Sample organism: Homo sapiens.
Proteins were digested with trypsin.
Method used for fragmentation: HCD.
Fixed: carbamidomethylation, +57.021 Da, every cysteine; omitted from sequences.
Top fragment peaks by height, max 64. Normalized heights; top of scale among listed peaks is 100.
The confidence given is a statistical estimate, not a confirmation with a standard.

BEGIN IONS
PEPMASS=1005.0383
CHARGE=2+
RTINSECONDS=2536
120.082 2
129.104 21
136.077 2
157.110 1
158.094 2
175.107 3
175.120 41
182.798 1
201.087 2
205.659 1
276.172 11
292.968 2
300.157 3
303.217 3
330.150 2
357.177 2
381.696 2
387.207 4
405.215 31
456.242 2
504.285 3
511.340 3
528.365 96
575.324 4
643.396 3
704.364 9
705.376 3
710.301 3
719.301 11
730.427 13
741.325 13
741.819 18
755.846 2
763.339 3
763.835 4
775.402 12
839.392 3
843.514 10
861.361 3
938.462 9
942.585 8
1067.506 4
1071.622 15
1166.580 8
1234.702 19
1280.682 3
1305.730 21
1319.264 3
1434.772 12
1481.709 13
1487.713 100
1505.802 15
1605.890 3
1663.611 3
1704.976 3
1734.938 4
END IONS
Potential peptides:
  FKEVAEAYEVLSDPKKR | 99%
Monoisotopic mass: 2008.0629 Da; Precursor error: -0.4 ppm; Share of listed intensity explained: 63%; From protein: DnaJ homolog subfamily B member 4 (DNAJB4, Q9UDY4); Position in protein: 45-61; Species: Homo sapiens; Neutral mass: 2008.062 Da; Stretches of unproven order: F1-K2, P14-K15
Fragment ions:
120.08	imm. F
136.08	imm. Y
157.11	y1-18
158.09	y1-17
175.12	y1
201.09	AE internal
276.17	b2
300.16	EVA internal
303.22	y2
387.21	b3-18
405.22	b3
504.29	b4
511.34	y4-17
528.37	y4
575.32	b5
643.40	y5
704.36	b6
730.43	y6
775.40	b7
843.51	y7
938.46	b8
942.59	y8
1067.51	b9
1071.62	y9
1166.58	b10
1234.70	y10
1305.73	y11
1434.77	y12
1481.71	b13
1505.80	y13